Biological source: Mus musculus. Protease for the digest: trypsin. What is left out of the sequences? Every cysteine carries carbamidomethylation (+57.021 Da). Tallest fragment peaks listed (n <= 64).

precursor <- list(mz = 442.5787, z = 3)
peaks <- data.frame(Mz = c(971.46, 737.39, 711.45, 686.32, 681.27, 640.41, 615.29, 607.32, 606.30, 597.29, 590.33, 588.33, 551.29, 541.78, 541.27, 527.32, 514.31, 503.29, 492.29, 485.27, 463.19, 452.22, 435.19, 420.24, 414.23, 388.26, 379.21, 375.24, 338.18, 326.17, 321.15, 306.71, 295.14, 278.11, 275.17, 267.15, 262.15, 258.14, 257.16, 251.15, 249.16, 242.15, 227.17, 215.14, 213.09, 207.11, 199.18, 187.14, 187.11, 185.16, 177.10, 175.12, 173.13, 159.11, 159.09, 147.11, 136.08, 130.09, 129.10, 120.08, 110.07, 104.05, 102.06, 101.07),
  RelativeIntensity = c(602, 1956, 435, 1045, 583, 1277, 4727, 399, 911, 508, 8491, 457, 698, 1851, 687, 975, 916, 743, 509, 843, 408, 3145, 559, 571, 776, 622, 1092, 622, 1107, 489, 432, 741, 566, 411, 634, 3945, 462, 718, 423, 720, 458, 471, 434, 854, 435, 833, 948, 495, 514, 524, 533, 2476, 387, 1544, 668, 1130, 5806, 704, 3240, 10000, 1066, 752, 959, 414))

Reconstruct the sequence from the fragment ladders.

For the precursor at m/z 442.5787 in charge state 3+, the neutral mass is 1324.714 Da.

y ions, from the C-terminus, starting at water plus a proton (19.018):
y1 175.12: +156.10 = R
y2 338.18: +163.06 = Y
y3 452.22: +114.04 = N
y4 615.29: +163.07 = Y
y5 686.32: +71.03 = A
y(n) 971.46: +285.14 = a mass that would fit E + R, or V + W
Final y -> MH+: 354.26 = a gap (residues unknown)

The b-ion series, read from the N-terminus, with a start of 1.007 (one proton):
b2 227.17: +226.16 = possibly L/I + L/I
b(n) 527.32: +300.15 = a gap (residues unknown)
b(n) 640.41: +113.09 = L/I
b(n) 711.45: +71.04 = A

Across the two ladders, b 227.17 to the complement of y 971.46: 128.10 = K
Across the two ladders, b 527.32 to the complement of y 971.46: 172.05 = a mass that would fit D + G

That gives <gap 226.16>K<gap 172.05>LAYNYR; these steps do not settle the rest. Mass does not tell L from I, so L stands for either.

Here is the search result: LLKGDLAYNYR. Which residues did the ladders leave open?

LL weighs 226.168, for the gap of 226.16.
GD weighs 172.048, for the gap of 172.05.
Total: 1324.714 Da calculated, 1324.714 Da from the precursor.

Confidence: 99%
Peak annotations:
imm. Y 136.08
y1+ 175.12
a2+ 199.18
b2+ 227.17
y2-NH3+ 321.15
y2+ 338.18
y3-NH3+ 435.19
y3+ 452.22
b5+ 527.32
y9-H2O++ 541.27
y4+ 615.29
b6+ 640.41
y5+ 686.32
b7+ 711.45
y8+ 971.46